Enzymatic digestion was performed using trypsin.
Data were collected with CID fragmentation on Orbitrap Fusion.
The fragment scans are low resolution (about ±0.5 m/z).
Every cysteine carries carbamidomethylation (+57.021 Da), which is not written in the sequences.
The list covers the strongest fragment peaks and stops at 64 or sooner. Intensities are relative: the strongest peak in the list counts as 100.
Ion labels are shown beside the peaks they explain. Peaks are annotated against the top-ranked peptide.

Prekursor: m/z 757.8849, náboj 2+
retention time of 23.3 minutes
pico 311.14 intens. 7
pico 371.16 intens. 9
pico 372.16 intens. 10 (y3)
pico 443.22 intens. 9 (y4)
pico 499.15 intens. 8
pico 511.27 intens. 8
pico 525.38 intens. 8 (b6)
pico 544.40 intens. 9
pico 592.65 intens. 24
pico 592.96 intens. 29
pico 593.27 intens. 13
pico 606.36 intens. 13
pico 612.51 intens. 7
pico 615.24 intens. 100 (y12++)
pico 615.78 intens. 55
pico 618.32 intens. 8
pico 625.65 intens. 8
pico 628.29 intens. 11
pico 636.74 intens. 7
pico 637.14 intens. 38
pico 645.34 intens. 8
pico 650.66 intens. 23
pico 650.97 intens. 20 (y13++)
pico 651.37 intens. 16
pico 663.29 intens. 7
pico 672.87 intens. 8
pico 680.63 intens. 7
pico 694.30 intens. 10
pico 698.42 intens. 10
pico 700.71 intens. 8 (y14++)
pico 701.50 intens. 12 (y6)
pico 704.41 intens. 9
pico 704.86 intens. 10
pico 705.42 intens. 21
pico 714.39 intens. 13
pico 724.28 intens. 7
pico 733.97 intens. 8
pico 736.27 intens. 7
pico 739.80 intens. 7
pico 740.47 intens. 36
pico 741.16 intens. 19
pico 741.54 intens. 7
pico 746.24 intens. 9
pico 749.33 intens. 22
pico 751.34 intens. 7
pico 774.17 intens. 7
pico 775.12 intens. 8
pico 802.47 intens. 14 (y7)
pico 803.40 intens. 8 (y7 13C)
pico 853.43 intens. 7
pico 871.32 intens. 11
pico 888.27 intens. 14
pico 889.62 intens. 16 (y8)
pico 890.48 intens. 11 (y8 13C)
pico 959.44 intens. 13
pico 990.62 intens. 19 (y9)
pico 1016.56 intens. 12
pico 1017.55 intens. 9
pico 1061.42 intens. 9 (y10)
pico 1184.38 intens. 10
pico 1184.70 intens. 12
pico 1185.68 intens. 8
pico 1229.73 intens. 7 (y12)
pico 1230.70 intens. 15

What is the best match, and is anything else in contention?
DVAPAATSTEEAPKK
Confidence in the match: very high

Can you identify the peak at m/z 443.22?
m/z: 443.22 | Ion: y4 | Description: the last 4 residues (APKK), charge 1+

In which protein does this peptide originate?
tRNA-binding domain-containing protein (AB1Y20_002728, A0AB34J9X1), residues 174 to 188.

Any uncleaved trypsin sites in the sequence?
The enzyme failed to cut after K14, giving a count of 1.